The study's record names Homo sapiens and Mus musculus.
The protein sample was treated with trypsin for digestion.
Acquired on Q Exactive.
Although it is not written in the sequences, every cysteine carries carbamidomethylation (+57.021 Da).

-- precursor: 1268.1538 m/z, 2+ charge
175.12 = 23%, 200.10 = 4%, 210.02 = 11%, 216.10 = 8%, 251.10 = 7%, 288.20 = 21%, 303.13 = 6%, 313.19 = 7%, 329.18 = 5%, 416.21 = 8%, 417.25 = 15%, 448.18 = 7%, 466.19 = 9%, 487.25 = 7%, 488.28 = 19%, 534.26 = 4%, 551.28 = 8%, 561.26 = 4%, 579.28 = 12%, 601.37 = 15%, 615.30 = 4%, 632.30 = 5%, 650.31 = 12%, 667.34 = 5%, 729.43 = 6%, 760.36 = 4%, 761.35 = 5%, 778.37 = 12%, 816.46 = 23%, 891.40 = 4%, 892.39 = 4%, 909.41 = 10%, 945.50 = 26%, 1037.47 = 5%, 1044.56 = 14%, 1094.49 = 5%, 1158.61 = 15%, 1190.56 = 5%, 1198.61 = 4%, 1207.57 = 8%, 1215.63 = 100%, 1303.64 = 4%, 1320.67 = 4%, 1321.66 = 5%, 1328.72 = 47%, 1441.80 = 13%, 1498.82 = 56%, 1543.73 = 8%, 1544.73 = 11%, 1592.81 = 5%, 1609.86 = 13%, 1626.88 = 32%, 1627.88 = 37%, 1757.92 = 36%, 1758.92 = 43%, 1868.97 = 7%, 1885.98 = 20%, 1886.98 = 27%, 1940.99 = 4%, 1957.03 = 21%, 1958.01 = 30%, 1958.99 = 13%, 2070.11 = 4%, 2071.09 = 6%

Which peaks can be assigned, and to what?
y1 = 175.12, int. AQ = 200.10, int. SQ = 216.10, b2 = 251.10, y2 = 288.20, int. SSQ = 303.13, int. QLA = 313.19, int. SQL = 329.18, int. SSQL = 416.21, y3 = 417.25, b4-H2O = 448.18, b4 = 466.19, y4 = 488.28, a5 = 551.28, b5-H2O = 561.26, b5 = 579.28, y5 = 601.37, b6-H2O = 632.30, b6 = 650.31, y6 = 729.43, b7-H2O = 760.36, b7-NH3 = 761.35, b7 = 778.37, y7 = 816.46, b8-H2O = 891.40, b8-NH3 = 892.39, b8 = 909.41, y8 = 945.50, b9 = 1037.47, y9 = 1044.56, b10 = 1094.49, y10 = 1158.61, b11-NH3 = 1190.56, y11-NH3 = 1198.61, b11 = 1207.57, y11 = 1215.63, b12-NH3 = 1303.64, b12 = 1320.67, b12 M+1 = 1321.66, y12 = 1328.72, y13 = 1441.80, y14 = 1498.82, y15-NH3 = 1609.86, y15 = 1626.88, y15 M+1 = 1627.88, y16 = 1757.92, y16 M+1 = 1758.92, y17-NH3 = 1868.97, y17 = 1885.98, y17 M+1 = 1886.98, y18 = 1957.03, y19 = 2070.11

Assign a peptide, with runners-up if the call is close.
YSSQLAQMQGLIGNVESQLAEIR (prob. 0.99)

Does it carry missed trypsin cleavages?
None.

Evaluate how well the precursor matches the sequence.
Against the calculated m/z of 1268.1472, the error is +5.2 ppm.